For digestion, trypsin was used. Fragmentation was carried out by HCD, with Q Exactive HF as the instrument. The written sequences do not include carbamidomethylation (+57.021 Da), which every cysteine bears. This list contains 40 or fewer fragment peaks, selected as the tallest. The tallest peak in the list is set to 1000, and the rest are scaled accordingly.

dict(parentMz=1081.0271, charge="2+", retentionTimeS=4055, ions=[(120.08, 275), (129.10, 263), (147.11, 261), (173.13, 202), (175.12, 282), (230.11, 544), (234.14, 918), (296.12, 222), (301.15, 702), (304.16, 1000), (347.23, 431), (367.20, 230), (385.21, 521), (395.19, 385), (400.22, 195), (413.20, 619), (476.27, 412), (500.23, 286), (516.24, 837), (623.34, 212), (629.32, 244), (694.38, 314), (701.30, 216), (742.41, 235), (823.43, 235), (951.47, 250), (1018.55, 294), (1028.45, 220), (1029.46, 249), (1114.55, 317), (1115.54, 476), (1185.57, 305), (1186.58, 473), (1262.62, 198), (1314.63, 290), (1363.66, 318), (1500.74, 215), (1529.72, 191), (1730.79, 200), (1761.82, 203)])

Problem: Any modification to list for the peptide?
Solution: No, nothing to report.

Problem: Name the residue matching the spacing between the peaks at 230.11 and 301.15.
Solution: The peaks are 71.04 apart, matching alanine (A) with residue mass 71.04.

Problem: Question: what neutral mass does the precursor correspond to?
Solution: Subtract 1.00728 from the m/z and multiply the result by 2: 2160.040 Da.

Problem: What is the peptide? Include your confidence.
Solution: TQAVFNHTEDYILLPDER (confidence 0.99)

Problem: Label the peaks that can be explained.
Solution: 175.12 [y1]; 304.16 [y2]; 516.24 [y4]; 629.32 [y5]; 742.41 [y6]; 1018.55 [y8]; 1262.62 [y10]; 1363.66 [y11]; 1500.74 [y12]; 1761.82 [y14]; 230.11 [b2]; 301.15 [b3]; 400.22 [b4]; 120.08 [Imm-F]

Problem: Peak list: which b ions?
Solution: b2, b3 and b4.